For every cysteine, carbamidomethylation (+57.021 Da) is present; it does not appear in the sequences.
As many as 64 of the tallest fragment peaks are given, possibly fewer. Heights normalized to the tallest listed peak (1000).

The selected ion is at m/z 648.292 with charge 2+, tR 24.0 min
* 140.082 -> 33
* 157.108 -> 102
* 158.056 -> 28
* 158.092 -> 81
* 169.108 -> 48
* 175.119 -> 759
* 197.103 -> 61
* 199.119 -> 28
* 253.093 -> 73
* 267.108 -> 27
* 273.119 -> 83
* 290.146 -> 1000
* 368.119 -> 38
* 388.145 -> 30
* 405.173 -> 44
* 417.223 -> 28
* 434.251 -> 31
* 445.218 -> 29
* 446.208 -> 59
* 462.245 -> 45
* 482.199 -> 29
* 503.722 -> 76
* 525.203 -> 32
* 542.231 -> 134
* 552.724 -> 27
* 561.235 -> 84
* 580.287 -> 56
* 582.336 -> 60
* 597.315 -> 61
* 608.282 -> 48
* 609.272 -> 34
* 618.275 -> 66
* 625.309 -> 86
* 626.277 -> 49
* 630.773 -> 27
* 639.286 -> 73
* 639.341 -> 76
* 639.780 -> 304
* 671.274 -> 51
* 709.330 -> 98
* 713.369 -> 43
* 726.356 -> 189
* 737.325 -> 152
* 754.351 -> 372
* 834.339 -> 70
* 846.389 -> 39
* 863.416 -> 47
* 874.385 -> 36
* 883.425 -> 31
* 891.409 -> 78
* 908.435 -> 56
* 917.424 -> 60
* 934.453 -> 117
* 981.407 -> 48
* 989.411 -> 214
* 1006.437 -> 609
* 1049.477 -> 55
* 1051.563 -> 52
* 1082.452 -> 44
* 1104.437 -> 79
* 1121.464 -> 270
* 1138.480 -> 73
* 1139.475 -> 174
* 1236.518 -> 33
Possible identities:
#1 RGTFYEHDDR [0.99]
Modifications: none; Chemical formula: C55H78N18O19; Theoretical neutral mass: 1294.5691 Da; Share of listed intensity explained: 83%; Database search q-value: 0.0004; Observed mass: 1294.569 Da; Order not fixed by the main ion series: none
What each peak is:
y1: 175.12
y2: 290.15
y3: 405.17
y4: 542.23
y5: 671.27
y6: 834.34
y7: 981.41
y8: 1082.45
y9: 1139.48
b4: 462.25
b5: 625.31
b6: 754.35
b7: 891.41
b7^2+: 446.21
b8: 1006.44
b8^2+: 503.72
b9: 1121.46
b9^2+: 561.24
y1-18: 157.11
y1-17: 158.09
y2-17: 273.12
y3-17: 388.15
y4-17: 525.20
y7-18^2+: 482.20
b2-17: 197.10
b4-17: 445.22
b5-17: 608.28
b6-17: 737.33
b7-17: 874.39
b8-17: 989.41
b9-17: 1104.44
b9-17^2+: 552.72
a4: 434.25
a5: 597.32
a6: 726.36
a7: 863.42
precursor-18^2+: 639.29
precursor-17^2+: 639.78
internal-HD: 253.09
internal-EH: 267.11
internal-HDD: 368.12

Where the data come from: The sample was digested using trypsin. MS instrument: Orbitrap Fusion.